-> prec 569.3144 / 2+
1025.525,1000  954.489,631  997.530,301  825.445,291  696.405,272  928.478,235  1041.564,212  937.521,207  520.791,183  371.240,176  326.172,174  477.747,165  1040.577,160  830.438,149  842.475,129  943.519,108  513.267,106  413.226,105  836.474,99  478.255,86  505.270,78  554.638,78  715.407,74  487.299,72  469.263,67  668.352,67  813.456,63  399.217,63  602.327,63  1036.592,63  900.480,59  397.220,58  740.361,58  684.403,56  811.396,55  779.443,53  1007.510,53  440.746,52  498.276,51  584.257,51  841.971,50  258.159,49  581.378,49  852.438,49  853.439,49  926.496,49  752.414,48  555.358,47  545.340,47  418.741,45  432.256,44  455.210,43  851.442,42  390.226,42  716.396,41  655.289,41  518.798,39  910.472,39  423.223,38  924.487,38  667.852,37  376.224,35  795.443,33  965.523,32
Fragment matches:
487.30,y4
602.33,y5
715.41,y6
830.44,y7
943.52,y8
1040.58,y9
520.79,y9^2
423.22,b4
926.50,y8-NH3
Interpretation: PPLDLDALQR (0.90)
PTMs: none
Chemical formula: C50H84N14O16
Precursor error: -4.2 ppm
Explained intensity: 13%
Bond coverage: 6 of 9
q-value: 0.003
Measured neutral mass: 1136.614 Da
Cleavage: one end was not made by the enzyme
Order not shown by the fragments: A7-R10

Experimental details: The sample material stems from Myxococcus xanthus. Sample details: material: cells; treatment: biotin 100 µM and cephalexin 35 µg/ml; time: 4 h; medium: 1% CTT liquid medium; extract: streptavidin enrichment of biotinylated proteins, on-bead tryptic digest. Digestion of the proteins employed trypsin. Instrument used: Orbitrap Exploris 480. Fragmentation used: HCD.